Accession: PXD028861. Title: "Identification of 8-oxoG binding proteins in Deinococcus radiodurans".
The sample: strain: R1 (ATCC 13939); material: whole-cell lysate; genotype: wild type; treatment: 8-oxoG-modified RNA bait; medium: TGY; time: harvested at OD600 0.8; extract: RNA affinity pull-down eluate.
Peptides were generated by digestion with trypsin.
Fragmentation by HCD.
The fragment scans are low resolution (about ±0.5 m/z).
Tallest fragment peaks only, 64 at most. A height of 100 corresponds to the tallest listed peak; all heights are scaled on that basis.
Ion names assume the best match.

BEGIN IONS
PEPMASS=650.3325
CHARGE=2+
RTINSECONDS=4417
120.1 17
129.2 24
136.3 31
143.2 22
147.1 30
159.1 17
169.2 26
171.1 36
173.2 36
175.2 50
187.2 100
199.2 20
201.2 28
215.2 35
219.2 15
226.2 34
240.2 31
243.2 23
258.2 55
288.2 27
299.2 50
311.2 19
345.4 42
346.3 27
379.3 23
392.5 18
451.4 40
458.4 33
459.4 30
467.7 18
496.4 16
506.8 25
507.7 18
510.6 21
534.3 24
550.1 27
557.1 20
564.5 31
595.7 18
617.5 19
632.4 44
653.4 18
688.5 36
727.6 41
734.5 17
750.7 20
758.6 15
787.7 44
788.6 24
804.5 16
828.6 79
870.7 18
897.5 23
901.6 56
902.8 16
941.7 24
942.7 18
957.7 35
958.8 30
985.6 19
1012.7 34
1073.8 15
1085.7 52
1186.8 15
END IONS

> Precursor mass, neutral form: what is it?
1298.650 Da, calculated as (m/z − 1.00728) × 2.

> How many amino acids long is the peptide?
Number of residues: 10.

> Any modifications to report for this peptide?
Negative.

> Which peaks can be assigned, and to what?
a2 (187.2), y6 (828.6), y8 (1085.7), y1 (175.2), y5 (727.6), y3 (451.4), b2 (215.2), y7 (957.7), b8 (1012.7), y4 (564.5), imm Y (136.3), y2 (288.2)

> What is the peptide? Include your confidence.
DVQETYLYIR
Probability: 99%

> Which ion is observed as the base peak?
The annotation at m/z 187.2 is a2, which stands for the first 2 residues (DV), charge 1+, minus CO.

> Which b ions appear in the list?
b2 and b8.